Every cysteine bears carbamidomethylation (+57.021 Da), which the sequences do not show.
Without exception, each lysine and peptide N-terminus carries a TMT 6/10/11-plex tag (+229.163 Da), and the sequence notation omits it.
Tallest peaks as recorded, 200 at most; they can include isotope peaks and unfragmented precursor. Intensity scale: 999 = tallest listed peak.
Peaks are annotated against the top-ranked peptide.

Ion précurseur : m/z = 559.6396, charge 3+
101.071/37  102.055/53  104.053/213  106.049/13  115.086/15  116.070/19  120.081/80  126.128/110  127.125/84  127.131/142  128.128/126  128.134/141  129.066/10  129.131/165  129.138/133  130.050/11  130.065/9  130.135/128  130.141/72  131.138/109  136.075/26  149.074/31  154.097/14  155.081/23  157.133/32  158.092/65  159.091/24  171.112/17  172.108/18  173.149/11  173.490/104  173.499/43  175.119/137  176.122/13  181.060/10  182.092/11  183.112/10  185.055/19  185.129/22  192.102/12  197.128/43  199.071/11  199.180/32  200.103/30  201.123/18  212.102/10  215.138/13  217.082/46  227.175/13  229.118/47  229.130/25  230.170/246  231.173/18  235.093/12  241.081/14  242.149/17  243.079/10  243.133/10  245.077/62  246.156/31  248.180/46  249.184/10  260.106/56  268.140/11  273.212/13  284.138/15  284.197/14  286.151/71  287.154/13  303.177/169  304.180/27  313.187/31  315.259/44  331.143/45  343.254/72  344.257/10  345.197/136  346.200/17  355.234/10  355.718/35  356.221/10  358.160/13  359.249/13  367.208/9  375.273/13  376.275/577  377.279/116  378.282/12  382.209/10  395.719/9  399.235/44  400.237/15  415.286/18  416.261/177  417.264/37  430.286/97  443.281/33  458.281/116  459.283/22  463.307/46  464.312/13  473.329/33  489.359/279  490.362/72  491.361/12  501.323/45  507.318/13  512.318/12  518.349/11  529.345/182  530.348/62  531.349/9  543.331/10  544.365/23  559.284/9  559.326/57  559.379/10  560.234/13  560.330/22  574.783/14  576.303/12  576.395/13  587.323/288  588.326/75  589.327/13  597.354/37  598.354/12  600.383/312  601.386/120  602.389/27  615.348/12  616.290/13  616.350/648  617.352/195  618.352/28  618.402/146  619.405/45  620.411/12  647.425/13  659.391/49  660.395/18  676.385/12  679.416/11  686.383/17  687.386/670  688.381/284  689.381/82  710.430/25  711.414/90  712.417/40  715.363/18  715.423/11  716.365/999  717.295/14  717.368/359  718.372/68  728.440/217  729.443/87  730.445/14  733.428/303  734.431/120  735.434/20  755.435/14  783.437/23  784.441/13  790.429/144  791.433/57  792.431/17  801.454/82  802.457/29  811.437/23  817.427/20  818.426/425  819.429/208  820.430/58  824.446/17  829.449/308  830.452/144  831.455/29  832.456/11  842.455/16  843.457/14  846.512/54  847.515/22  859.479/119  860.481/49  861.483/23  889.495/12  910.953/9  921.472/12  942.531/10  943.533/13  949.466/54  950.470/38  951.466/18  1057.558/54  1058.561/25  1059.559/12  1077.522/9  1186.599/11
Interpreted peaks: 175.119 y1 +R, 246.156 y2 +A, 303.177 y3 +G, 416.261 y4 +L, 529.345 y5 +L, 600.383 y6 +A, 728.440 y7 +Q, 859.479 y8 +M, 343.254 b1 +I, 430.286 b2 +S, 501.323 b3 +A, 616.350 b4 +D, 687.386 b5 +A, 818.426 b6 +M, 949.466 b7 +M, 1077.522 b8 +Q, 158.092 y1-NH3, 229.130 y2-NH3, 286.151 y3-NH3, 399.235 y4-NH3, 512.318 y5-NH3, 711.414 y7-NH3, 842.455 y8-NH3, 315.259 a1, 473.329 a3, 659.391 a5, 790.429 a6, 921.472 a7, 129.066 int GA, 157.133 int AL-CO, 171.112 int LG, 172.108 int QA-CO, 185.129 int AL, 199.180 int LL-CO, 200.103 int QA, 227.175 int LL, 242.149 int LGA, 260.106 int MQ, 284.197 int LLG, 313.187 int QAL, 331.143 int MQA, 355.234 int ALLG, 101.071 immonium Q, 104.053 immonium M, 230.170 whole tag, 126.128 reporter, 127.125 reporter, 127.131 reporter, 128.128 reporter, 128.134 reporter, 129.131 reporter, 129.138 reporter, 130.135 reporter, 130.141 reporter, 131.138 reporter, 176.122 y1 13C, 231.173 whole tag 13C, 287.154 y3-NH3 13C, 304.180 y3 13C, 344.257 b1 13C, 400.237 y4-NH3 13C, 417.264 y4 13C, 530.348 y5 13C, 531.349 y5 13C2, 601.386 y6 13C, 602.389 y6 13C2, 617.352 b4 13C, 618.352 b4 13C2, 660.395 a5 13C, 712.417 y7-NH3 13C, 729.443 y7 13C, 730.445 y7 13C2, 791.433 a6 13C, 792.431 a6 13C2, 819.429 b6 13C, 820.430 b6 13C2, 843.457 y8-NH3 13C, 860.481 y8 13C, 861.483 y8 13C2, 950.470 b7 13C, 951.466 b7 13C2
Top hit: ISADAMMQALLGAR
Chance of being right: 0.99
Lower-ranked matches: n/a
Mods: only the fixed ones
Formula: C68[13C]4H126N19[15N]O21S2
Mass error: +1.0 ppm
Share of listed intensity explained: 52%
Measured neutral mass: 1675.897 Da
Residues whose order the peaks leave open: none
Apparently also in the isolation window: DIEEIIDELK/3 at m/z 558.99, with 376.275 y1, 458.281 b2, 489.359 y2, 587.323 b3, 618.402 y3, 716.365 b4, 733.428 y4, 829.449 b5, 846.512 y5, 942.531 b6, 1057.558 b7, 1186.599 b8

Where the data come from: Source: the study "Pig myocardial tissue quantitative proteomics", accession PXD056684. Organism(s): Sus scrofa domesticus. Recorded for this sample: strain: Large White; material: myocardial tissue. Proteins were digested with trypsin. The peptide ions were fragmented by HCD; the mass spectrometer was Orbitrap Fusion.